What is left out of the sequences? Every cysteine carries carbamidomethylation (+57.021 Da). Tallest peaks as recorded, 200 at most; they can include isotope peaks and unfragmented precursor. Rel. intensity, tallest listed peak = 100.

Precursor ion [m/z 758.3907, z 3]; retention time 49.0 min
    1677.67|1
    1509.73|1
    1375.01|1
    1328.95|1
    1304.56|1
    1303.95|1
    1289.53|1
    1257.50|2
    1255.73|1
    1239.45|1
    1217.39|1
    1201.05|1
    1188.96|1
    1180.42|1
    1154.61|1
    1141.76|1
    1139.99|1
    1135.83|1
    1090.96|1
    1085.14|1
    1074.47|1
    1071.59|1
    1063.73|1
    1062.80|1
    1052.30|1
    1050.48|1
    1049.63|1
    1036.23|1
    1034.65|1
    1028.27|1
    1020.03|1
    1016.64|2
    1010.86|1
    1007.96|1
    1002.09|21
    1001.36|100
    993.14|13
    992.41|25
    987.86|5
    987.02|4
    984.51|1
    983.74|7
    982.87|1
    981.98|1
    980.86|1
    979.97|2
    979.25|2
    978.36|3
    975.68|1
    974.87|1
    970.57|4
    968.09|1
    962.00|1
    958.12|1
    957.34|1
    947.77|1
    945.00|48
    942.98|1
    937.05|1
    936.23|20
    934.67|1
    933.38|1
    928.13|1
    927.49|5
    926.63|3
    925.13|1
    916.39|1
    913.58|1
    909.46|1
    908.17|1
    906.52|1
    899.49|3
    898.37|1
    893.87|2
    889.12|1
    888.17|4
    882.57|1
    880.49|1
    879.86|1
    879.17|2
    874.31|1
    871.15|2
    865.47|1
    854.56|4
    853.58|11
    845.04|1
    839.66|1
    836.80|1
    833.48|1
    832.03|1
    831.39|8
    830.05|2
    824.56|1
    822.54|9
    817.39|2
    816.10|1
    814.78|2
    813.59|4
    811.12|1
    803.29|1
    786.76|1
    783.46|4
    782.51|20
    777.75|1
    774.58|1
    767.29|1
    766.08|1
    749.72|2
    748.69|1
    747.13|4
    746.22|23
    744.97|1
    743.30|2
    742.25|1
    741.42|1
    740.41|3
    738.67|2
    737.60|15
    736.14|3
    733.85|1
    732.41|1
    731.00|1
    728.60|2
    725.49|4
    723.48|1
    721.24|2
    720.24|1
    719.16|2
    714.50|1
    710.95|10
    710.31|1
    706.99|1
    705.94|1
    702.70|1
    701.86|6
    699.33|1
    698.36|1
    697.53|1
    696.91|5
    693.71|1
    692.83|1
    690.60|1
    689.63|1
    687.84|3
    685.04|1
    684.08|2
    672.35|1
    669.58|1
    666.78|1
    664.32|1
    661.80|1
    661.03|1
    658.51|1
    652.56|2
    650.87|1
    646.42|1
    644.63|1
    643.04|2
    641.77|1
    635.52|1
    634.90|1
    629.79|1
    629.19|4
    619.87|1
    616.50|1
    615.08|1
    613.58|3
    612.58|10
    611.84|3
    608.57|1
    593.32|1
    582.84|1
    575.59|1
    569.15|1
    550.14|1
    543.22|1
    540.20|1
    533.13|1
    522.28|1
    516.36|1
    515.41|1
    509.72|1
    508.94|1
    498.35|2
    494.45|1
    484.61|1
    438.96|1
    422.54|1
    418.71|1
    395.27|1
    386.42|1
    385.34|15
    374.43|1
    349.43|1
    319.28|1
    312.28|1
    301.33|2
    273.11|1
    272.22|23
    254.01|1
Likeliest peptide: YHPLTSTVADN(+0.98)GYAGLNIIPR (high, 90%)
Precursor error: +0.6 ppm
Annotation:
272.22,y2
385.34,y3
498.35,y4
612.58,y5
725.49,y6
782.51,y7
853.58,y8
652.56,y12^2
687.84,y13^2
987.02,y19^2
899.49,b8
970.57,b9
1257.50,b12
710.95,b13^2
746.22,b14^2
945.00,b18^2
1001.36,b19^2
701.86,b13-H2O^2
936.23,b18-H2O^2
992.41,b19-H2O^2
737.60,y14^2 or b14-H2O^2
822.54,b16-H2O^2 or y16-H2O^2
831.39,y16^2 or b16^2
386.42,y3+i
613.58,y5+i
783.46,y7+i
854.56,y8+i

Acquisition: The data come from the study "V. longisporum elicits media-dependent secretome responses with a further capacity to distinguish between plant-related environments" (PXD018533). The material is from Verticillium longisporum. Supernatant proteins precipitated with TCA/acetone, separated by 12% SDS-PAGE, lanes cut into ten slices, in-gel trypsin digestion; C18 PepMap nano-LC with LTQ Velos Pro MS/MS; Proteome Discoverer Sequest/Mascot search, spectral counting. Sample details: strain: Vl43; material: culture supernatant (exoproteome); medium: simulated xylem medium; time: 4 days in test medium after 4 days pre-culture. Protein digestion was performed with trypsin. Fragmentation: CID; instrument: LTQ Orbitrap Velos. Fragments were measured at unit resolution, so match them within 0.5 m/z.